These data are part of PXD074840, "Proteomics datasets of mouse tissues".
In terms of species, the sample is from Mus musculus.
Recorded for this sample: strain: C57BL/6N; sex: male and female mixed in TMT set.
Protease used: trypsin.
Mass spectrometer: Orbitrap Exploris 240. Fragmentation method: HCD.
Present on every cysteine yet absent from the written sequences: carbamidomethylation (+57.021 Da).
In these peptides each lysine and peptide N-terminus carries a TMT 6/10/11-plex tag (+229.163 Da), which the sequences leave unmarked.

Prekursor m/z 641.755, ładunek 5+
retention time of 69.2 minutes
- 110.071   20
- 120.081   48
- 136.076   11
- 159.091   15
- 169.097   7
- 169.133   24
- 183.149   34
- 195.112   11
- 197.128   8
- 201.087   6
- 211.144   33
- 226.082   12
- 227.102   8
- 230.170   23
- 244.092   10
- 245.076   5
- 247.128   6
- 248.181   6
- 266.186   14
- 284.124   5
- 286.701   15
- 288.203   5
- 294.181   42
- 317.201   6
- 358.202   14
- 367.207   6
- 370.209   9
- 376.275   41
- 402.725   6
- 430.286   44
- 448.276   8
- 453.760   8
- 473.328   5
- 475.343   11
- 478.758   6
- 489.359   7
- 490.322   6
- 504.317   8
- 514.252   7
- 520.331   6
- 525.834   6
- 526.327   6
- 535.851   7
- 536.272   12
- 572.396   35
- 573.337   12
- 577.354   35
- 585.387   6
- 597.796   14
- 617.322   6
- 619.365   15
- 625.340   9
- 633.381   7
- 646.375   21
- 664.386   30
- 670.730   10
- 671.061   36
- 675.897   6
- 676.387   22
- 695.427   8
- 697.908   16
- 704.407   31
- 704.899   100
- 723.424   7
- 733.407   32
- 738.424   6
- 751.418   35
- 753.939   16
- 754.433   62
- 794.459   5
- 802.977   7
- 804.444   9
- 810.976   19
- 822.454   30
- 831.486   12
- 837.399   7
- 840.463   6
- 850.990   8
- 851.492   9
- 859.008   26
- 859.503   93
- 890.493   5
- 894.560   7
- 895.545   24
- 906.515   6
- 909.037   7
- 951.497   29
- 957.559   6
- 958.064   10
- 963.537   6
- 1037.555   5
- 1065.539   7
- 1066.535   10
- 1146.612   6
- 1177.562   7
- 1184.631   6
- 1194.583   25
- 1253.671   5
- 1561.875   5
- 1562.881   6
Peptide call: SLFSSAENEPPVPLVGNWRPPQ[+0.9840]PVK
Certainty: 95%
PTMs: deamidation on Q22
Explained intensity: 72%
Bonds covered: 22 of 24
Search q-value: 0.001
Species: Mus musculus
Order taken from the database: P20-Q22
What each peak is: 704.90: y(10)^2+ | 859.50: y(13)^2+ | 754.43: y(11)^2+ | 120.08: Imm-F | 430.29: b(2) | 294.18: int. PPV | 376.28: y(1) | 671.06: y(16)^3+ | 572.40: y(3) | 577.35: b(3) | 751.42: b(5) | 183.15: int. PL-CO | 211.14: int. PL | 733.41: b(5)-H2O | 822.45: b(6) | 664.39: b(4) | 951.50: b(7) | 1194.58: b(9) | 169.13: int. PV-CO | 895.55: y(6) | 230.17: whole tag | 676.39: y(9)^2+ | 646.38: b(4)-H2O | 810.98: y(12)^2+ | 159.09: Imm-W | 286.70: y(3)^2+ | 619.37: y(8)^2+ | 573.34: y(13)^3+ | 226.08: int. EN-H2O | 195.11: int. PP | 475.34: y(2) | 958.06: y(15)^2+ M+1 | 244.09: int. EN | 851.49: y(13)-NH3^2+ M+1 | 804.44: b(6)-H2O | 504.32: int. PPVPL | 197.13: int. PV | 850.99: y(13)-NH3^2+ | 448.28: y(6)^2+ | 227.10: int. EP | 909.04: y(14)^2+ | 514.25: int. GNWR | 723.42: a(5) | 1065.54: b(8) | 1177.56: b(9)-NH3 | 201.09: int. AE | 317.20: b(1) | 957.56: y(15)^2+ | 526.33: y(7)^2+ | 794.46: a(6)